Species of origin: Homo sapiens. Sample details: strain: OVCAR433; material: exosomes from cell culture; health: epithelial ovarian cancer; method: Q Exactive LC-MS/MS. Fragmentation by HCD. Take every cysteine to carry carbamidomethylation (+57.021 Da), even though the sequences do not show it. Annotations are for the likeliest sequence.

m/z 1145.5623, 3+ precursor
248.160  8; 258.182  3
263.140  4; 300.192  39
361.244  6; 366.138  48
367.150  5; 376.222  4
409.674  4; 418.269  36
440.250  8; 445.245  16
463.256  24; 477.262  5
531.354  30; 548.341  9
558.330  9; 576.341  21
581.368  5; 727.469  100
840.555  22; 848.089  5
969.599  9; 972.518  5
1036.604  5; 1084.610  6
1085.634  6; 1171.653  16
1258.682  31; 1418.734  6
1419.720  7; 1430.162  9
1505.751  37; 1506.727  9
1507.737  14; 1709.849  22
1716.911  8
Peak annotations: 248.160 -> y2; 263.140 -> internal VY; 300.192 -> b3; 361.244 -> y3; 376.222 -> internal LVY; 418.269 -> y4; 440.250 -> internal PTIQ; 445.245 -> b4-H2O; 463.256 -> b4; 531.354 -> y5; 548.341 -> a5; 558.330 -> b5-H2O; 576.341 -> b5; 581.368 -> internal PVLGLT; 727.469 -> y7; 840.555 -> y8; 969.599 -> y9; 1084.610 -> y10; 1171.653 -> y11; 1258.682 -> y12; 1418.734 -> y13; 1430.162 -> y25++; 1505.751 -> y14; 1709.849 -> y16
Candidate peptides:
1. SLVYLPTIQSCWNYGFSCSSDELPVLGLTK - very strong
Precursor error: +2.2 ppm
Matched intensity: 79%
Measured neutral mass: 3433.665 Da
Residues the ladder does not order: S1-V3, P6-Y14, G15-F16, P24-V25, T29-K30